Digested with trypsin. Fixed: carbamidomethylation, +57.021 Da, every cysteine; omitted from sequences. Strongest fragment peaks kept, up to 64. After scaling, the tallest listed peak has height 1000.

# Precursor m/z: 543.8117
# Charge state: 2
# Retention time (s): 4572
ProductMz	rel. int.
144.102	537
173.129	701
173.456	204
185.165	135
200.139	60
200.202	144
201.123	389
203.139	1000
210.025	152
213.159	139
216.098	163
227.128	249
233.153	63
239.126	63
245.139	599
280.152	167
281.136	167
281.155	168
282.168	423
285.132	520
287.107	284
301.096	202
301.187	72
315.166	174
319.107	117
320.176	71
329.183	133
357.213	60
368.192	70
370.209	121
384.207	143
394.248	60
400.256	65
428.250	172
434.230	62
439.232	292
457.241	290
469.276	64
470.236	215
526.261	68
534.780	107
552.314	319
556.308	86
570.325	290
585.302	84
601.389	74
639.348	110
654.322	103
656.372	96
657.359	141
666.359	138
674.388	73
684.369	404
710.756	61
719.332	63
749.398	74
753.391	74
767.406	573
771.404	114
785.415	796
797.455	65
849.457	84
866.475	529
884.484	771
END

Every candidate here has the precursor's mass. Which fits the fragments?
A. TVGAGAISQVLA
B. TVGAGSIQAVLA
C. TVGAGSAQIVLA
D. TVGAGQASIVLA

Final answer: A, TVGAGAISQVLA. Totals of matched b and y ions: 8 for A, 5 for B, 5 for C and 6 for D.

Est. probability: 0.99
Matched peaks: 173.129: a2; 185.165: int VL-CO; 201.123: b2; 203.139: y2; 213.159: int VL; 216.098: int SQ; 301.187: a4; 315.166: int SQV; 329.183: b4; 368.192: b5-H2O; 428.250: int ISQV; 439.232: b6-H2O; 457.241: b6; 552.314: b7-H2O; 570.325: b7; 639.348: b8-H2O; 657.359: b8; 767.406: b9-H2O; 785.415: b9; 866.475: b10-H2O; 884.484: b10